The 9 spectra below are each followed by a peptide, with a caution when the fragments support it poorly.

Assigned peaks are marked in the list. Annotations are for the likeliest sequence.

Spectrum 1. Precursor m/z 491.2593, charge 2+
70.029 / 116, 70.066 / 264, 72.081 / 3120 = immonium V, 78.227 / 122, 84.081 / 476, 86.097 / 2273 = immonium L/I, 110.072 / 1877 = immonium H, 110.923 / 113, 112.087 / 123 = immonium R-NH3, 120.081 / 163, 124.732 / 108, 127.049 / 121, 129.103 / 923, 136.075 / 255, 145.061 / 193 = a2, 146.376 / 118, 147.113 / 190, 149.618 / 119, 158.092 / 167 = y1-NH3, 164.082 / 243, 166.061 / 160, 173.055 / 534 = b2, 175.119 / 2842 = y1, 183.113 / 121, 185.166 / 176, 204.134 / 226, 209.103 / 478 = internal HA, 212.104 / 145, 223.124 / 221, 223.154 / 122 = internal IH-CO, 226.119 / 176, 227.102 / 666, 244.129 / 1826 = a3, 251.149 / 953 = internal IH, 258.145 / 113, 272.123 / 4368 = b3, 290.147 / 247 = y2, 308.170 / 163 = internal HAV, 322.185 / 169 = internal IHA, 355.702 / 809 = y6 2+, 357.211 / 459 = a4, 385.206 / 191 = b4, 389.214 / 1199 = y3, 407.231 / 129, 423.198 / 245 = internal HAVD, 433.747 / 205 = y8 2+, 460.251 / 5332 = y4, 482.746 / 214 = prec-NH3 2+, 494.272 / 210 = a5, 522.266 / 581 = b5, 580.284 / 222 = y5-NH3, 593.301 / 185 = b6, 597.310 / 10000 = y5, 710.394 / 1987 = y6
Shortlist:
1. N(deam)GVIHAVDR 99%
Cleavages seen: 8 of 8

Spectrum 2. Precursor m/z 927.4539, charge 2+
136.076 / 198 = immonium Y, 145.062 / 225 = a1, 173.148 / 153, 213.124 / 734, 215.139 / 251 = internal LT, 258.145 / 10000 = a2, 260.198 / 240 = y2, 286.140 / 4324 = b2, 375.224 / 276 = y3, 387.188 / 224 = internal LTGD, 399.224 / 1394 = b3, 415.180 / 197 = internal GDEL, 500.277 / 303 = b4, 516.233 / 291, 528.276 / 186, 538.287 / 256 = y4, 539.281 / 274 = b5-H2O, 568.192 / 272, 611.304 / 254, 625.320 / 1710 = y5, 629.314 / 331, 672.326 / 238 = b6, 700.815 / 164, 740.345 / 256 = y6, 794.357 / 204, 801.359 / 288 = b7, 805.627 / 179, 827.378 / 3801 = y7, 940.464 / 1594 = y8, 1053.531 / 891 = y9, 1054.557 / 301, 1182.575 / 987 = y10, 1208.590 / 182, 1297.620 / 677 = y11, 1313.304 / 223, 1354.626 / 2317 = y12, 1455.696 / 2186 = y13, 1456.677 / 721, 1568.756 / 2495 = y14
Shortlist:
1. (cam)-DILTGDELISDSYDLK 65%
2. D(cam)ILTGDELISDSYDLK 5%
3. anything else 30%

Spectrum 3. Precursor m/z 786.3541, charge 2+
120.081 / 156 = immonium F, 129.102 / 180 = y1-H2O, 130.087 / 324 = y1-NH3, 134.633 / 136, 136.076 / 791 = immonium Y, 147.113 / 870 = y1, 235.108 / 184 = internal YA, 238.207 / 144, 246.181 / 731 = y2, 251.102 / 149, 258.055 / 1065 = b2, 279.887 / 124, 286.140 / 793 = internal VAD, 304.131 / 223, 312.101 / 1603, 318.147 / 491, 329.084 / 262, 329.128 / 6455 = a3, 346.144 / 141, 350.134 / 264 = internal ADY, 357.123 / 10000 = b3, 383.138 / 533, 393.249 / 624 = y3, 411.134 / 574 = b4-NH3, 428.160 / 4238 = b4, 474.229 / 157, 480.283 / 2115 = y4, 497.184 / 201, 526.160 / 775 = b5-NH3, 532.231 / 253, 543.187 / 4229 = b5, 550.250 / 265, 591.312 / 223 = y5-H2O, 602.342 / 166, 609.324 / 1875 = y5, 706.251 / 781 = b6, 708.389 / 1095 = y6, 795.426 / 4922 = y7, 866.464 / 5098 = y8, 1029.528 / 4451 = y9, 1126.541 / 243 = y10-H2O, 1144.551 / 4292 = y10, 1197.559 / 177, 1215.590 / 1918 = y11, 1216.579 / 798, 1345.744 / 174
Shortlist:
1. C(cam)N(-nh3)VADYASVESFVK 75%
2. anything else 25%

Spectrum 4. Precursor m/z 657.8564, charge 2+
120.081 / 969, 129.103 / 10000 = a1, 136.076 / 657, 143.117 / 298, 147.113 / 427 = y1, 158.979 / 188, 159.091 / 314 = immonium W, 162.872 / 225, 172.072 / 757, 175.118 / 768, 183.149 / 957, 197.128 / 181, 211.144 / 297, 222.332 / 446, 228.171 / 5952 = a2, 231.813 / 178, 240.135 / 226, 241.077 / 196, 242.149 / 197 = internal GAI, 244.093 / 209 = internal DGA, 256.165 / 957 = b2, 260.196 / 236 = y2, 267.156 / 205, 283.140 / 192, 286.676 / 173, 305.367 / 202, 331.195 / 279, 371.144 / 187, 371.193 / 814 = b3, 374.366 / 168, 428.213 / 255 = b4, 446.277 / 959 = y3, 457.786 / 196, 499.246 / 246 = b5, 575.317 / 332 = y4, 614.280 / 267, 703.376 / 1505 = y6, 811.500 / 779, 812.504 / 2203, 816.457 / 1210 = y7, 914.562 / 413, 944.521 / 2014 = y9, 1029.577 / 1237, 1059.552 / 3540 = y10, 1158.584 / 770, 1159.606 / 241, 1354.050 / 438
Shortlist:
1. (cam)-VVDGAIGAEWLK 70%
2. anything else 30%

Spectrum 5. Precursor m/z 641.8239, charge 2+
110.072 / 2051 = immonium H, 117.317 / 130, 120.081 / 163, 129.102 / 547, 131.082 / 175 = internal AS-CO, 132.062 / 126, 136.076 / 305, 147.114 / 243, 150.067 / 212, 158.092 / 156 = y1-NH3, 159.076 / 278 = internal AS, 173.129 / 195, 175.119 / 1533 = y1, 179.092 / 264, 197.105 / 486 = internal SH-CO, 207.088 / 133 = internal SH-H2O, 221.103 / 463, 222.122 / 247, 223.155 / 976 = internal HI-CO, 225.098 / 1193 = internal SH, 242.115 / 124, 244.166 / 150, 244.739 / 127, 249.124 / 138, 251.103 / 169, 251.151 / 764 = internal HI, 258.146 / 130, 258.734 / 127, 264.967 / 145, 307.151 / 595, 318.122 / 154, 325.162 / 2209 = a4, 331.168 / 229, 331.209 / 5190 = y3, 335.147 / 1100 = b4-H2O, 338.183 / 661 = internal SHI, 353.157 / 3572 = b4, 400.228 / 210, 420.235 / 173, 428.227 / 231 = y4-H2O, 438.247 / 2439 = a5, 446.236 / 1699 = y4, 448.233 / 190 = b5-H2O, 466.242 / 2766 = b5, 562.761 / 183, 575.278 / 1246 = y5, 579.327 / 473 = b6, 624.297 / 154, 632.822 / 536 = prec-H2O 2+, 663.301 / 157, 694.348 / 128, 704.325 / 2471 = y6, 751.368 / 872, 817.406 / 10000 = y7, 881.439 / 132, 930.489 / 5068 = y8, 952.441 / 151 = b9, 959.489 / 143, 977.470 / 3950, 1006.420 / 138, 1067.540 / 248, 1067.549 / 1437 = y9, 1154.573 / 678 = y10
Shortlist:
1. GASHIIEEN(deam)GVR 99%
Cleavages seen: 9 of 11

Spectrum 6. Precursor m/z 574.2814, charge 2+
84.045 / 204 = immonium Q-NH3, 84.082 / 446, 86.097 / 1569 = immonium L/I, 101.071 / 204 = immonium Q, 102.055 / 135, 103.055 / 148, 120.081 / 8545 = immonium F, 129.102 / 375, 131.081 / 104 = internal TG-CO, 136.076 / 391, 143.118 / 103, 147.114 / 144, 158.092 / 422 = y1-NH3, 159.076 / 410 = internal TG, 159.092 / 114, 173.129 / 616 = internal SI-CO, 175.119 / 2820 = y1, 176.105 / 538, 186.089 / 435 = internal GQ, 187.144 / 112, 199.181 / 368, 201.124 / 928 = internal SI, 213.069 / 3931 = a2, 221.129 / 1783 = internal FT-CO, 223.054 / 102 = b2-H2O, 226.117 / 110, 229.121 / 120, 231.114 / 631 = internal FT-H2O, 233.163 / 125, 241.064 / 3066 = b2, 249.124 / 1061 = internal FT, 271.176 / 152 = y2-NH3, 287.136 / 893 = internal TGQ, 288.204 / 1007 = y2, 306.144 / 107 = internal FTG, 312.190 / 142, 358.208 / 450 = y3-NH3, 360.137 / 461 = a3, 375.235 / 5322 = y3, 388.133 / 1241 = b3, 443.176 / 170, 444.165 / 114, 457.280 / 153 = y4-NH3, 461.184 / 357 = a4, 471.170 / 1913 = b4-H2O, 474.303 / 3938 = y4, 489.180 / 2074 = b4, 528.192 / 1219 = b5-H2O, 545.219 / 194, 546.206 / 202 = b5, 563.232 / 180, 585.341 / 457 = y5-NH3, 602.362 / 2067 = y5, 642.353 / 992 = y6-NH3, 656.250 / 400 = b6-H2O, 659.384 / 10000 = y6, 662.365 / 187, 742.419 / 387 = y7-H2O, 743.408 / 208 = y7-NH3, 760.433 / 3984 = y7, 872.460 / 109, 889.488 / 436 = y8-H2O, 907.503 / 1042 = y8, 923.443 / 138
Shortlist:
1. C(pyrocam)PFTGQVSIR 75%
2. anything else 25%

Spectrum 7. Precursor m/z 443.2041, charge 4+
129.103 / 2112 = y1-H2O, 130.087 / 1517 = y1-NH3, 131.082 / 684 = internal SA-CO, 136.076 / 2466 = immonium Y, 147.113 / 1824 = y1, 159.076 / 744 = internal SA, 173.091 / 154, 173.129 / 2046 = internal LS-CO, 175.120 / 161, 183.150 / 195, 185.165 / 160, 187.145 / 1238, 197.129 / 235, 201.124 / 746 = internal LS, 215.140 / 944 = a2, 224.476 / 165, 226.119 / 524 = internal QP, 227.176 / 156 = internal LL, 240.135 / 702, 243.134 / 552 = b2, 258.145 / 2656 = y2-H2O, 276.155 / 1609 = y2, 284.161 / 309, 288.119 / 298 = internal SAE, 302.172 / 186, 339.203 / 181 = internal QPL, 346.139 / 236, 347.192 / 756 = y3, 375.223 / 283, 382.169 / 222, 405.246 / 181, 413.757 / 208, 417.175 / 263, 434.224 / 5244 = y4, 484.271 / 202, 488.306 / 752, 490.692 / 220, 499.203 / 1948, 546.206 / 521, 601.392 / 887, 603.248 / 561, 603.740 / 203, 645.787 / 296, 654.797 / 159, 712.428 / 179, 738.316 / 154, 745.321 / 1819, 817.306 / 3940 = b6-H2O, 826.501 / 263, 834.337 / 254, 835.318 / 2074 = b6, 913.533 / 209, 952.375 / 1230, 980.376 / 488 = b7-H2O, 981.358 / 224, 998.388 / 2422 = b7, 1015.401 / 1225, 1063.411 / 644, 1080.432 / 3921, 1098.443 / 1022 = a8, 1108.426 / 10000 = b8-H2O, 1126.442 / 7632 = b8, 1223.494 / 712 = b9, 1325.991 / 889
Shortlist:
1. ELLYYDYQPLSAEK and a calcium ion in place of two protons (+37.947 Da), position not fixed by the fragments 90%

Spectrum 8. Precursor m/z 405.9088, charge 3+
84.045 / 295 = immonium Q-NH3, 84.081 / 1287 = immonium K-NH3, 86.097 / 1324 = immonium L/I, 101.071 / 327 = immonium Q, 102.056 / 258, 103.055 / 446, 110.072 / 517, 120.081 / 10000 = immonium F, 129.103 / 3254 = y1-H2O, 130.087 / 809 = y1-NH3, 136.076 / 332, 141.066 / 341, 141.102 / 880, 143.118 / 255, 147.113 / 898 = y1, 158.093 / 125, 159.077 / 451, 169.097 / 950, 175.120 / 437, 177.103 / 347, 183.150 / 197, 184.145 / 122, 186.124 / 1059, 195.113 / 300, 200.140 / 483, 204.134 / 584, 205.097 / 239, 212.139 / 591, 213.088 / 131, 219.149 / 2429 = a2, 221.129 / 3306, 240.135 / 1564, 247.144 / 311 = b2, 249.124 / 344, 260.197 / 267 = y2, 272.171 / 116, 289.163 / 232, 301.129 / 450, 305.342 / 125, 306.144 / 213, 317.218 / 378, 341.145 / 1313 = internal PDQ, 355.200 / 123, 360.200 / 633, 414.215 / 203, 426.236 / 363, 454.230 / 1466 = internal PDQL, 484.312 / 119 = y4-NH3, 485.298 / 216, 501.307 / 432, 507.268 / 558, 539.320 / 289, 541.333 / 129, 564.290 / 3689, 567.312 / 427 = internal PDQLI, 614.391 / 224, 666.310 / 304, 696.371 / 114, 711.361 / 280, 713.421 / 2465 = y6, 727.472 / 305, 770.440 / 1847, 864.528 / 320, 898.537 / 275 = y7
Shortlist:
1. FVAK(cam)PDQLIK 40%
2. FVAKPD(cam)QLIK 25%
3. anything else 35%

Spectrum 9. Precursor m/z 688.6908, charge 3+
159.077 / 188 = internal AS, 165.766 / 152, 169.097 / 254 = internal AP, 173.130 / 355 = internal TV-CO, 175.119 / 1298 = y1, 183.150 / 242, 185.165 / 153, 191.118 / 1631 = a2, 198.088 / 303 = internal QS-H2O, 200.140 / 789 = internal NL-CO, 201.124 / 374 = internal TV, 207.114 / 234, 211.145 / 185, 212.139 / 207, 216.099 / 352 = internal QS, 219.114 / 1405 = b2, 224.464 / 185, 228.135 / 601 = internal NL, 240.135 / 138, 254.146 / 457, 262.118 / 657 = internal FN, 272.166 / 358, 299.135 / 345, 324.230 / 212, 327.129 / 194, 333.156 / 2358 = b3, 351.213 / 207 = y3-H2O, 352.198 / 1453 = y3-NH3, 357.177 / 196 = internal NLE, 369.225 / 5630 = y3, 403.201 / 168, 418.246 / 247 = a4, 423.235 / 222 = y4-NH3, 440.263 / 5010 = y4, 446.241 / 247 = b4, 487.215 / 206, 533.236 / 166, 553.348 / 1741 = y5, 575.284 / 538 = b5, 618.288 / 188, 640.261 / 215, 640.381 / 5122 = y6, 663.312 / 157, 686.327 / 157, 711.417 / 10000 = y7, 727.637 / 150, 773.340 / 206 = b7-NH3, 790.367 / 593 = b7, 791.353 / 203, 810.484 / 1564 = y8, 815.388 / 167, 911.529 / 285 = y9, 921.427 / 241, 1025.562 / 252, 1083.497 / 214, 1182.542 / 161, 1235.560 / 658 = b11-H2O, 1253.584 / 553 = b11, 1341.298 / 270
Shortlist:
1. AFNLEQSFTNTVASLAPPR isolated at M+1 99%
Cleavages seen: 13 of 18

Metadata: Origin (species): Verticillium dahliae JR2. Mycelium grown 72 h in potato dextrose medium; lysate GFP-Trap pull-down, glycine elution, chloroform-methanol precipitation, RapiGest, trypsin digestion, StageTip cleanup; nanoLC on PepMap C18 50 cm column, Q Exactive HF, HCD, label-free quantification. The enzyme used for digestion was trypsin. For these measurements the instrument was Q Exactive HF. Fragments with a clear isotope pattern were recalculated as singly charged ions.